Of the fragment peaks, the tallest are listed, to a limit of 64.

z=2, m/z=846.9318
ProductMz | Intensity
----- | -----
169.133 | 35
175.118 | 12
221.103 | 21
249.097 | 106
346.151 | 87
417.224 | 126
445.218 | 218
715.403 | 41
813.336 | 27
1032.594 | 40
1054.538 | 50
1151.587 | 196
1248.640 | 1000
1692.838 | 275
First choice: (pyro)-QHPVPPPAQNQNQVR [90%]
Modifications: cyclisation to pyroglutamate on the N-terminus
Calculated mass: 1691.8492 Da
Error: -0.1 ppm
Intensity explained: 81%
Cleavages seen: 6 of 14
Source protein: Zyxin (ZYX, Q15942)
Residues: 329-343
Taxon: Homo sapiens
Stretches of unproven order: Q1-H2, P7-V14
Explained peaks: y1 (175.12), y9 (1054.54), y10 (1151.59), y11 (1248.64), b2 (249.10), b3 (346.15), b4 (445.22), a2 (221.10), a4 (417.22)

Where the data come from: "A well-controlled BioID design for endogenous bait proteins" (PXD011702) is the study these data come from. Sample source (organism): Homo sapiens. Experimental condition: strain: HCT116; material: cells; treatment: doxorubicin and biotin; dose: doxorubicin 1 µM; biotin 50 µM; time: 24 h; medium: McCoy's 5A with dialyzed FBS; extract: streptavidin enrichment of biotinylated proteins. Enzyme used for proteolysis: trypsin. Data acquired on Q Exactive. Charge deconvolution was applied to those fragments whose charge was readable.